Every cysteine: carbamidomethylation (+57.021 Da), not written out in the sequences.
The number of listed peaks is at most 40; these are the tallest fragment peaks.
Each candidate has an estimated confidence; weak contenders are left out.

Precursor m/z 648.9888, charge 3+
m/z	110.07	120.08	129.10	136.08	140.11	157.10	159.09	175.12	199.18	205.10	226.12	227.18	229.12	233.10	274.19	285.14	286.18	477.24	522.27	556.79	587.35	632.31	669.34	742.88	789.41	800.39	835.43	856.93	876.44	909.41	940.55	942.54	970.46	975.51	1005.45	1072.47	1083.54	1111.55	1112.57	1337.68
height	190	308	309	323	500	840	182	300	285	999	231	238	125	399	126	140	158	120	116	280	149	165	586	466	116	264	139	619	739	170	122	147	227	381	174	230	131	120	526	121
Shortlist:
* TMLDFPQHVSSDK(+56.03)EVR | fairly high, 85%
Modifications: propionylation on K13 | Calculated mass: 1943.9411 Da | Intensity explained: 59% | Bonds covered: 11 of 15 | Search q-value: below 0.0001 | Source protein: Neurolysin, mitochondrial (NLN, Q9BYT8) | Position in protein: 104-119 | Protein's organism: Homo sapiens | Measured neutral mass: 1943.945 Da | Order not fixed by the main ion series: T1-M2, P6-Q7, S11-D12, K13-E14
Annotation: 110.07 -> imm. H; 120.08 -> imm. F; 175.12 -> y1; 205.10 -> a2; 226.12 -> int. PQ; 229.12 -> int. LD; 233.10 -> b2; 274.19 -> y2; 556.79 -> y9++; 587.35 -> y4; 669.34 -> y11++; 742.88 -> y12++; 789.41 -> y6; 800.39 -> y13++; 856.93 -> y14++; 876.44 -> y7; 975.51 -> y8; 1112.57 -> y9; 1337.68 -> y11

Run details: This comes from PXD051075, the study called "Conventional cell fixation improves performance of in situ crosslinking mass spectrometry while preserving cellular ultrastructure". The study covers Escherichia coli and Homo sapiens. Conditions of this sample: strain: A549; material: cells; treatment: no fixation; dose: 1 mM labeling reagent; time: 30 min labeling; medium: Ham's F-12K with 10% FBS. The sample was digested using trypsin. Mass spectrometer Orbitrap Eclipse, fragmentation HCD.